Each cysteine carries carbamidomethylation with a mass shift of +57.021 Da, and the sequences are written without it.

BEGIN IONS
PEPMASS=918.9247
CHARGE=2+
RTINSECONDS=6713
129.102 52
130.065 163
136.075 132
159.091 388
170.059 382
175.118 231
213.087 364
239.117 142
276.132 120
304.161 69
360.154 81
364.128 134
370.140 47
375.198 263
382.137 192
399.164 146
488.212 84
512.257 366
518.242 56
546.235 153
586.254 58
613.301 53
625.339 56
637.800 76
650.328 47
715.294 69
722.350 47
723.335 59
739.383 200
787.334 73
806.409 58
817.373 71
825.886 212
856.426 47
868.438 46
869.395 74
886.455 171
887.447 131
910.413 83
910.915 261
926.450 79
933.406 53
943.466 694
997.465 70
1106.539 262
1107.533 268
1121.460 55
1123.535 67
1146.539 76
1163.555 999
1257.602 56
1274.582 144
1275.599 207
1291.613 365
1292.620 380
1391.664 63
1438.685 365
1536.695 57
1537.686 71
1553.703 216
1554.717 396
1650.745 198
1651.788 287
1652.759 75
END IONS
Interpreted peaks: y1 +R = 175.118; y2 +E = 304.161; y3 +A = 375.198; y4 +H = 512.257; y5 +L = 625.339; y6 +N = 739.383; y7 +F = 886.455; y8 +G = 943.466; y9 +Y = 1106.539; y10 +G = 1163.555; y11 +Q = 1291.613; y12 +F = 1438.685; y13 +D = 1553.703; y14 +P = 1650.745; y14^2 = 825.886; b3 +WPD = 399.164; b4 +F = 546.235; y6-NH3 = 722.350; y7-H2O = 868.438; y8-NH3 = 926.450; y10-NH3 = 1146.539; y11-NH3 = 1274.582; y11-NH3^2 = 637.800; y13-NH3 = 1536.695; y14-NH3^2 = 817.373; a4 = 518.242; precursor-NH3^2 = 910.413; internal PD = 213.087; internal FQ = 276.132; internal PDF = 360.154; internal PDFQ = 488.212; imm Y = 136.075; imm W = 159.091; y9 M+1 = 1107.533; y11 M+1 = 1292.620; y13-NH3 M+1 = 1537.686; y13 M+1 = 1554.717
Shortlist:
1. WPDFQGYGFNLHAER (confident, 99%)
Theoretical neutral mass: 1835.8380 Da
Mass error: -1.7 ppm
Explained intensity: 73%
Bond coverage: 14 of 14
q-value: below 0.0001

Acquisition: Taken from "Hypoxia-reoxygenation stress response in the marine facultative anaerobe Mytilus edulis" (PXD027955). Sampled organism(s): Mytilus edulis. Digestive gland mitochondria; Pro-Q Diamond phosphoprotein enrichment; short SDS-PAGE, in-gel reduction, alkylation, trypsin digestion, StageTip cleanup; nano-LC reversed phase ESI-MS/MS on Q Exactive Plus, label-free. The sample: material: digestive gland mitochondria; extract: phosphoprotein enrichment; treatment: normoxic control. Proteins were subjected to digestion with trypsin.